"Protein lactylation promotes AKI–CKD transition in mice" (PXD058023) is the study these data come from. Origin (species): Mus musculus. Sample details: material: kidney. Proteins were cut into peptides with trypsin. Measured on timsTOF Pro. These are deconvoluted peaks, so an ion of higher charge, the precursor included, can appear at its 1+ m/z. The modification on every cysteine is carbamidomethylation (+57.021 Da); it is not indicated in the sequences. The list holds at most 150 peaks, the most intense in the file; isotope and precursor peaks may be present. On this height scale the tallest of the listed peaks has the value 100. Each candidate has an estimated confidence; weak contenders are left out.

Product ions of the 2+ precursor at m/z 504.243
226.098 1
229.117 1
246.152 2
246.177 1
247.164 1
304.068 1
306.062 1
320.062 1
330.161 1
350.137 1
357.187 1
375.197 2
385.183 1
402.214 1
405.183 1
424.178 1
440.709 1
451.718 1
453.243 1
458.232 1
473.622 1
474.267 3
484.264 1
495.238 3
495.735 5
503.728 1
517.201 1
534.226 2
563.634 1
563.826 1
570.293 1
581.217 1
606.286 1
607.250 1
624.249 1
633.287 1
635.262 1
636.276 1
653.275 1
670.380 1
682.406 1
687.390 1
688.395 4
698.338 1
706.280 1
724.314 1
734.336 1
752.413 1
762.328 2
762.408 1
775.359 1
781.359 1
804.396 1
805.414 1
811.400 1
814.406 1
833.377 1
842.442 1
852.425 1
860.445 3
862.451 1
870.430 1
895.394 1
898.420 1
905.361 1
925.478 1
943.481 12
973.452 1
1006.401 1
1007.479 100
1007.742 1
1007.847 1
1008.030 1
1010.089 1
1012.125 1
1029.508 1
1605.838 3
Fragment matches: y2 (246.152) | y3-H2O (357.187) | y3 (375.197) | y6^2 (402.214) | y4 (474.267) | precursor-H2O^2 (495.238) | precursor-NH3^2 (495.735) | b4-NH3 (517.201) | b4 (534.226) | b5 (633.287) | y5-H2O (670.380) | y5 (688.395) | a6 (734.336) | b6 (762.328) | b7 (833.377) | y7-H2O (842.442) | y7 (860.445) | precursor (1007.479)
Sequences that fit: {"M[Oxidation]GDK[hydroxyisobutyryl]VEAR": 0.90}
Formula: C40H70N12O16S | Bonds covered: 7 of 7